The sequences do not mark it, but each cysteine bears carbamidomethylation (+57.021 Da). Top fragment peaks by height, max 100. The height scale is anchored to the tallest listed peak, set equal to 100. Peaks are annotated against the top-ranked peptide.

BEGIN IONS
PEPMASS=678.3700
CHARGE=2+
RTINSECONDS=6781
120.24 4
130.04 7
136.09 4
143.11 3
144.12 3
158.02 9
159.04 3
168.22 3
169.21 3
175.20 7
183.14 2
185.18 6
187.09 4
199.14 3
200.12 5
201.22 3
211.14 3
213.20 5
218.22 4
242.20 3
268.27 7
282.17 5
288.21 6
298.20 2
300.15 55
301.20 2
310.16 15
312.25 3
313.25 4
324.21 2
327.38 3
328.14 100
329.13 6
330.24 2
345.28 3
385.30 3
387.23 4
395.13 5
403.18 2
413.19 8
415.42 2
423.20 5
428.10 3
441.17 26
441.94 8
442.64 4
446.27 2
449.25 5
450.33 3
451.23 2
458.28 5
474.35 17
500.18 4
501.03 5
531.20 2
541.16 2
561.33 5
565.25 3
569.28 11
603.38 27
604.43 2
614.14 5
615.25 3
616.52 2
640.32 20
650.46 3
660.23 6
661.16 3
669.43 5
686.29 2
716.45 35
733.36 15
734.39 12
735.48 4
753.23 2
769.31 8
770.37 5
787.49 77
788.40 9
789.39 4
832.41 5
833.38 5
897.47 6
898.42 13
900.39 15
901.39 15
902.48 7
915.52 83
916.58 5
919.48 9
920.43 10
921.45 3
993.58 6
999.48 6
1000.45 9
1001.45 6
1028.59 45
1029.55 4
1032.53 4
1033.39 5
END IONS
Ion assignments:
158.02 y1-NH3
175.20 y1
288.21 y2
300.15 a2
310.16 b2-H2O
328.14 b2
387.23 y3
413.19 a3
423.20 b3-H2O
441.17 b3
474.35 y4
569.28 b4
603.38 y5
604.43 y5 iso1
640.32 b5
716.45 y6
787.49 y7
788.40 y7 iso1
898.42 y8-NH3
915.52 y8
916.58 y8 iso1
1028.59 y9
1029.55 y9 iso1
Possible identities:
1. (+26)-DWLQAIESVIR - 80%
Precursor neutral mass: 1354.725 Da

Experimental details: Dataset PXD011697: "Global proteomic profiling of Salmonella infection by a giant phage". The sample comes from Salmonella phage SPN3US. Experimental condition: material: cells; medium: M9CA medium with glucose. The proteins had been digested by trypsin. Spectra from Orbitrap Fusion Lumos. MS2 resolution: low (0.5 m/z tolerance).